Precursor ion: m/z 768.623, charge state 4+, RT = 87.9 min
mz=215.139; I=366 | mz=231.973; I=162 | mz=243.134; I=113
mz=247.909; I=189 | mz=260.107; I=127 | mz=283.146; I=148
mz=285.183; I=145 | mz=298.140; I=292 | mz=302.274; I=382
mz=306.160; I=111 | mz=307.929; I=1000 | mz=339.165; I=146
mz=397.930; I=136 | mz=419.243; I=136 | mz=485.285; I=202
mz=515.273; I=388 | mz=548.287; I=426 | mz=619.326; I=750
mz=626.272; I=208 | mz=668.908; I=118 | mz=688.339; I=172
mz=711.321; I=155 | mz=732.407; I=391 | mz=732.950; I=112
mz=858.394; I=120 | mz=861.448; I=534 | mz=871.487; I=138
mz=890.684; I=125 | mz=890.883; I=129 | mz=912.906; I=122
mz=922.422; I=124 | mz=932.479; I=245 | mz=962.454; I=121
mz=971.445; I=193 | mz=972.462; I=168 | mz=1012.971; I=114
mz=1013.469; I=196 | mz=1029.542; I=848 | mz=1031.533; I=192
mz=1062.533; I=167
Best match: EINEAFKFFDKDGDGEVTPAELAEIMR (confidence 0.90)
Monoisotopic mass: 3070.4594 Da
From protein: Calmodulin (Esi_0271_0046, D8LJU6)
Species: Ectocarpus siliculosus
Ions assigned: 1029.542 (y9), 619.326 (y5), 861.448 (y7), 548.287 (y4), 732.407 (y6), 515.273 (y9 2+), 215.139 (a2), 298.140 (int(PAE)), 932.479 (y8), 1013.469 (b18-H2O 2+ M+1), 971.445 (b17 2+), 339.165 (b3-H2O), 419.243 (y3), 912.906 (b16-H2O 2+), 962.454 (b8-NH3), 1012.971 (b18-H2O 2+), 243.134 (b2), 306.160 (y2)

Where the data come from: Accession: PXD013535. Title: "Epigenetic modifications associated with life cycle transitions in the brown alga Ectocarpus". The sample is from Ectocarpus siliculosus. Peptides were produced with trypsin as the protease. Fragmentation: HCD; instrument: Q Exactive HF-X.